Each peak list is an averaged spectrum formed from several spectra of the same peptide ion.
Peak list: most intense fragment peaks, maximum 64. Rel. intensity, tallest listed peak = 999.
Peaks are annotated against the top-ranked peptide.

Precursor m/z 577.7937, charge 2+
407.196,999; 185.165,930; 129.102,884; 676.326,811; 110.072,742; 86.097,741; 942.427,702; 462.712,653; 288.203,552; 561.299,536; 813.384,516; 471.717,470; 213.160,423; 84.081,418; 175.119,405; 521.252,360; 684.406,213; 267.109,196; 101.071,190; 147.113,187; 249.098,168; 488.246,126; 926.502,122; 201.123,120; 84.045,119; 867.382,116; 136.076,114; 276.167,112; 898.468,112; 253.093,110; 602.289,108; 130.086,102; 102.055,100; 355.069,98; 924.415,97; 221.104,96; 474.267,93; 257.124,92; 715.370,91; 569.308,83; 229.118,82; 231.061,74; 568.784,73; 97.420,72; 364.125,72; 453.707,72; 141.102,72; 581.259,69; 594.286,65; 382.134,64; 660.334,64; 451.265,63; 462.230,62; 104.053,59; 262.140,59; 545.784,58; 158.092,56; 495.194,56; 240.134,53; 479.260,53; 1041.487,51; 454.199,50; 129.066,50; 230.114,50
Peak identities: 84.045 is E-H2O immonium | 86.097 is L/I immonium | 102.055 is E immonium | 110.072 is H immonium | 158.092 is y1-NH3 | 175.119 is y1 | 185.165 is a2 | 201.123 is int VE-CO | 213.160 is b2 | 229.118 is int VE | 249.098 is int EH-H2O | 253.093 is int HD | 267.109 is int EH | 288.203 is y2 | 364.125 is int EHD-H2O | 382.134 is int EHD | 407.196 is y7++ | 451.265 is a4 | 462.712 is y8-H2O++ | 471.717 is y8++ | 474.267 is y4 | 479.260 is b4 | 521.252 is y9++ | 561.299 is y5 | 568.784 is p-H2O++ | 594.286 is b5 | 676.326 is y6 | 813.384 is y7 | 867.382 is b8 | 924.415 is y8-H2O | 942.427 is y8 | 1041.487 is y9
Leading candidate: LVEHDSGEIR 99%
Calculated monoisotopic mass: 1153.5728 Da
Backbone bonds with an ion: 8 of 9
From protein: Glycine betaine uptake system ATP-binding protein YehX (yehX, P33360)
Location: 50-59
Protein's organism: Escherichia coli

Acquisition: Material from Escherichia coli was analysed. MS/MS fragmentation: HCD.